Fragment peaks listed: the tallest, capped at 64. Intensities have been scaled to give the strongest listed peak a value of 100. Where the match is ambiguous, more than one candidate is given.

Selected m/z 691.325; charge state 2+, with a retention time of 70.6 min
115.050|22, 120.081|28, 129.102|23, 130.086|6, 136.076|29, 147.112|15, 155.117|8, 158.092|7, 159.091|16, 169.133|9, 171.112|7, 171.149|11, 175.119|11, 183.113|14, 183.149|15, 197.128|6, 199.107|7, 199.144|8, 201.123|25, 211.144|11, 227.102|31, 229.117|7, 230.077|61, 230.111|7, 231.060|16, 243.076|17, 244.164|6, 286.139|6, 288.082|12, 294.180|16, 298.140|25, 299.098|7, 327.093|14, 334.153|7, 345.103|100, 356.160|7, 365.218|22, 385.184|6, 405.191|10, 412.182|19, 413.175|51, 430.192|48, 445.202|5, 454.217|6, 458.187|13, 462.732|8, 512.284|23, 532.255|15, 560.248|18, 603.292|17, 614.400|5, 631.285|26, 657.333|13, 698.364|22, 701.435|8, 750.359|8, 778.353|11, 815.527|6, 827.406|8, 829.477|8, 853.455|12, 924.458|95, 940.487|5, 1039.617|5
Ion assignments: {"115.050": "b2", "120.081": "immonium F", "129.102": "y1-H2O", "130.086": "y1-NH3", "147.112": "y1", "159.091": "immonium W", "183.149": "int(IP-CO)", "199.107": "int(PE-CO)", "201.123": "int(DI-CO)", "211.144": "int(IP)", "227.102": "int(PE)", "229.117": "int(DI)", "230.077": "b3", "231.060": "int(DD)", "288.082": "int(GDD)", "294.180": "y2", "327.093": "b4-H2O", "334.153": "int(WF)", "345.103": "b4", "365.218": "y3", "405.191": "int(WFA)", "430.192": "a5", "454.217": "y7-NH3++", "458.187": "b5", "462.732": "y7++", "512.284": "y4", "560.248": "int(PEWF)", "631.285": "int(PEWFA)", "698.364": "y5", "778.353": "int(PEWFAF)", "827.406": "y6", "924.458": "y7"}
First choice: GGDDIPEWFAFK
Posterior probability: 99%
Not ruled out: n/a
PTMs: none
Elemental formula: C66H88N14O19
Theoretical neutral mass: 1380.6350 Da
Share of listed intensity explained: 67%
Bond coverage: 10 of 11
Protein's organism: Phaeodactylum tricornutum
Measured neutral mass: 1380.635 Da

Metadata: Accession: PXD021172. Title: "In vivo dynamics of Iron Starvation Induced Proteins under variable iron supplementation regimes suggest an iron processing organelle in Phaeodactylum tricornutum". The sample analysed here came from Phaeodactylum tricornutum. Sample conditions: material: cells. The protein sample was treated with trypsin for digestion. The instrument used was Q Exactive Plus.